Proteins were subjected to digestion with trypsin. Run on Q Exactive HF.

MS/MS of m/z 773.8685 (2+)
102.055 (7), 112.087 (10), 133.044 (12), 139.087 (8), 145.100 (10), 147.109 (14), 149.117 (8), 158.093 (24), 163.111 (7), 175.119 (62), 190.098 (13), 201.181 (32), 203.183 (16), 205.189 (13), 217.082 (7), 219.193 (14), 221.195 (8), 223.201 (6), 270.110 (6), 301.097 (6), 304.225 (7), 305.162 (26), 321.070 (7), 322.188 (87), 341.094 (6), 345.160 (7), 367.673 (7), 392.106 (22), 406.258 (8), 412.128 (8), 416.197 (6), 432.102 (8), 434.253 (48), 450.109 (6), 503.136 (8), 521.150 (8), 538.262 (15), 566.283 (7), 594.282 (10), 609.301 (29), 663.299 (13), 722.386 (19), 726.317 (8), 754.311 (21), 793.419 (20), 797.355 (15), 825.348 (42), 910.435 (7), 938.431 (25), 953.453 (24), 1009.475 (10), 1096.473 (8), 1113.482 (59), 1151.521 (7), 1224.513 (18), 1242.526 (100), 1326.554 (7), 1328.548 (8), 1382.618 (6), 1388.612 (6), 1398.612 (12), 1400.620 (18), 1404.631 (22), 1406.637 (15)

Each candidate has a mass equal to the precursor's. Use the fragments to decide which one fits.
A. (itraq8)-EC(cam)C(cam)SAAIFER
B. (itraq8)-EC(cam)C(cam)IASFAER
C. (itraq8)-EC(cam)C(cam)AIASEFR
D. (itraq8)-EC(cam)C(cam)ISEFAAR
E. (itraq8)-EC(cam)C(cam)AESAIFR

(C)
Matching b and y ions: 7 for A, 9 for B, 14 for C, 7 for D and 10 for E.

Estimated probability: 99%
Ion assignments: y2+ = 322.188 | y1+ = 175.119 | y9+ = 1113.482 | b1+ = 434.253 | b4+ = 825.348 | y5+ = 609.301 | y2-NH3+ = 305.162 | b5+ = 938.431 | y8+ = 953.453 | y1-NH3+ = 158.093 | internal C(cam)C(cam)A = 392.106 | b3+ = 754.311 | y7+ = 793.419 | y6+ = 722.386 | a4+ = 797.355 | y4+ = 538.262 | immonium C(cam) = 133.044 | immonium R-NH3 = 112.087 | b6+ = 1009.475 | b2+ = 594.282 | a1+ = 406.258 | y9-NH3+ = 1096.473 | a3+ = 726.317 | internal SE = 217.082 | internal C(cam)AI = 345.160 | internal C(cam)C(cam) = 321.070 | a2+ = 566.283 | immonium E = 102.055 | internal C(cam)AIA = 416.197